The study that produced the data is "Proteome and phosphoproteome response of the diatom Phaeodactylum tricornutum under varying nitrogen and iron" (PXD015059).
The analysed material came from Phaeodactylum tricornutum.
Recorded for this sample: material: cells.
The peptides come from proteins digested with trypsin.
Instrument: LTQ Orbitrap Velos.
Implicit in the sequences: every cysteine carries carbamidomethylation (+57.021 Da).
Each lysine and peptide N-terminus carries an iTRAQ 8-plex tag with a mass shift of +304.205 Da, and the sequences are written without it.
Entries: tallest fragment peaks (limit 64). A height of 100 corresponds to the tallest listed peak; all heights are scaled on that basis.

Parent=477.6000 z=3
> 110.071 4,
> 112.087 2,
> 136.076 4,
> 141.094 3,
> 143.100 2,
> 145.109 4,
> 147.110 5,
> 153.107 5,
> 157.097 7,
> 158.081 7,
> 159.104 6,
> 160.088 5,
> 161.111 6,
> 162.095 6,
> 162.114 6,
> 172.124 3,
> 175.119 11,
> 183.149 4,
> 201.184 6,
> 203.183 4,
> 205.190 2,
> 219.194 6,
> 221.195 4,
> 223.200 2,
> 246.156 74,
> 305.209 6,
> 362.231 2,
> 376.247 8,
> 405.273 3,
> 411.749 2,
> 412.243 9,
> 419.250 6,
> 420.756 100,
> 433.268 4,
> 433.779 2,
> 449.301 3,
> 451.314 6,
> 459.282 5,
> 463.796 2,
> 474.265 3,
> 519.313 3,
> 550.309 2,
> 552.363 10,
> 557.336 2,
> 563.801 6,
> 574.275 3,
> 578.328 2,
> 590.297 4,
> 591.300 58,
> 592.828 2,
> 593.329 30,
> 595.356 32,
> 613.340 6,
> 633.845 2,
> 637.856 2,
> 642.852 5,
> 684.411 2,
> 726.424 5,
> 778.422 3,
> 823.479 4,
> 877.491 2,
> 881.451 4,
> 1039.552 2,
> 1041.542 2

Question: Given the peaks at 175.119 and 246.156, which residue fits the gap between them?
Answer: Gap 71.037: alanine (A), residue mass 71.037.

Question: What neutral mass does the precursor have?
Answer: Subtract 1.00728 from the m/z and multiply the result by 3: 1429.778 Da.

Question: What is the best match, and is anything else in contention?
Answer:
  NGDPIRIDAR 0.90

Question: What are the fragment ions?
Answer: imm. R-NH3 = 112.087 | y(1) = 175.119 | y(2) = 246.156 | y(7)-H2O++ = 411.749 | y(7)-NH3++ = 412.243 | b(1) = 419.250 | y(7)++ = 420.756 | y(4) = 474.265 | b(3)-NH3 = 574.275 | b(3) = 591.300 | b(8)++ = 593.329 | internal PIRID = 595.356 | y(5)-NH3 = 613.340 | y(6)-NH3 = 726.424 | y(7)-NH3 = 823.479

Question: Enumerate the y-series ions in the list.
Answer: y1, y2, y4 and y7.

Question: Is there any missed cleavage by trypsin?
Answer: 1 (after R6).

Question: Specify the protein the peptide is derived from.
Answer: dihydroxy-acid dehydratase (PHATRDRAFT_20547, B7G0B2), residues 494 to 503.